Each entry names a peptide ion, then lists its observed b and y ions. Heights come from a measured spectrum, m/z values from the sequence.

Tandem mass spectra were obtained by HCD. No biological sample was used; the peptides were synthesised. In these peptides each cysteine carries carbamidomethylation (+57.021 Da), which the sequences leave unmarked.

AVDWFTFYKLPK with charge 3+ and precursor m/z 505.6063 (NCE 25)
    x: 1043.592 rel: 90 id: y8
    x: 896.524 rel: 90 id: y7
    x: 795.476 rel: 60 id: y6
    x: 722.387 rel: 80 id: y11++
    x: 672.853 rel: 999 id: y10++
    x: 648.408 rel: 40 id: y5
    x: 615.340 rel: 150 id: y9++
    x: 522.300 rel: 120 id: y8++
    x: 485.345 rel: 10 id: y4
    x: 448.766 rel: 20 id: y7++
    x: 357.250 rel: 30 id: y3
    x: 286.140 rel: 30 id: b3
    x: 244.166 rel: 80 id: y2
    x: 171.113 rel: 180 id: b2

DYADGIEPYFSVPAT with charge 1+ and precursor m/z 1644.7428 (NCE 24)
    x: 1525.685 rel: 57 id: b14
    x: 1454.647 rel: 23 id: b13
    x: 1366.652 rel: 11 id: y13
    x: 1357.595 rel: 999 id: b12
    x: 1295.615 rel: 23 id: y12
    x: 1258.526 rel: 264 id: b11
    x: 1180.589 rel: 34 id: y11
    x: 1171.494 rel: 539 id: b10
    x: 1024.426 rel: 207 id: b9
    x: 1010.483 rel: 149 id: y9
    x: 881.440 rel: 517 id: y8
    x: 861.362 rel: 34 id: b8
    x: 764.310 rel: 505 id: b7
    x: 635.267 rel: 103 id: b6
    x: 621.324 rel: 11 id: y6
    x: 522.183 rel: 23 id: b5
    x: 288.155 rel: 46 id: y3

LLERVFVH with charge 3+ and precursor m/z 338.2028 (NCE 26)
    x: 786.426 rel: 10 id: y6
    x: 501.282 rel: 10 id: y4
    x: 450.259 rel: 999 id: y7++
    x: 402.214 rel: 20 id: y3
    x: 393.716 rel: 460 id: y6++
    x: 329.195 rel: 40 id: y5++
    x: 255.145 rel: 40 id: y2
    x: 227.175 rel: 30 id: b2
    x: 156.077 rel: 549 id: y1

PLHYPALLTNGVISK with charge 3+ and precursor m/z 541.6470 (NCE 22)
    x: 944.578 rel: 60 id: y9
    x: 905.524 rel: 220 id: b8
    x: 831.493 rel: 320 id: y8
    x: 792.440 rel: 819 id: b7
    x: 718.409 rel: 999 id: y7
    x: 695.398 rel: 20 id: b13++
    x: 679.356 rel: 320 id: b6
    x: 638.369 rel: 10 id: y12++
    x: 617.362 rel: 450 id: y6
    x: 589.322 rel: 60 id: b11++
    x: 560.811 rel: 60 id: b10++
    x: 556.837 rel: 20 id: y11++
    x: 511.266 rel: 110 id: b4
    x: 503.790 rel: 190 id: b9++
    x: 503.319 rel: 190 id: y5
    x: 472.792 rel: 50 id: y9++
    x: 453.266 rel: 400 id: b8++
    x: 446.297 rel: 10 id: y4
    x: 416.250 rel: 210 id: y8++
    x: 396.724 rel: 509 id: b7++
    x: 359.708 rel: 190 id: y7++
    x: 348.203 rel: 20 id: b3
    x: 347.229 rel: 70 id: y3
    x: 340.182 rel: 210 id: b6++
    x: 309.184 rel: 20 id: y6++
    x: 304.663 rel: 20 id: b5++
    x: 234.145 rel: 70 id: y2
    x: 211.144 rel: 20 id: b2
    x: 147.113 rel: 20 id: y1

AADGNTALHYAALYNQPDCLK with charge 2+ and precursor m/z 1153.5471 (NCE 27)
    x: 1705.837 rel: 111 id: y14
    x: 1674.787 rel: 333 id: b16
    x: 1592.753 rel: 444 id: y13
    x: 1546.729 rel: 111 id: b15
    x: 1455.694 rel: 444 id: y12
    x: 1432.686 rel: 222 id: b14
    x: 1292.630 rel: 555 id: y11
    x: 1269.622 rel: 333 id: b13
    x: 1221.593 rel: 333 id: y10
    x: 1156.538 rel: 333 id: b12
    x: 1150.556 rel: 222 id: y9
    x: 1085.501 rel: 333 id: b11
    x: 1082.510 rel: 222 id: y19++
    x: 1037.472 rel: 444 id: y8
    x: 1024.997 rel: 555 id: y18++
    x: 1014.464 rel: 444 id: b10
    x: 874.409 rel: 333 id: y7
    x: 851.401 rel: 555 id: b9
    x: 632.307 rel: 999 id: y5
    x: 420.228 rel: 444 id: y3

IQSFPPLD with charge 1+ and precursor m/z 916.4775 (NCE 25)
    x: 783.440 rel: 40 id: b7
    x: 675.335 rel: 20 id: y6
    x: 588.303 rel: 50 id: y5
    x: 573.303 rel: 10 id: b5
    x: 441.234 rel: 999 id: y4
    x: 344.182 rel: 10 id: y3
    x: 329.182 rel: 10 id: b3
    x: 242.150 rel: 20 id: b2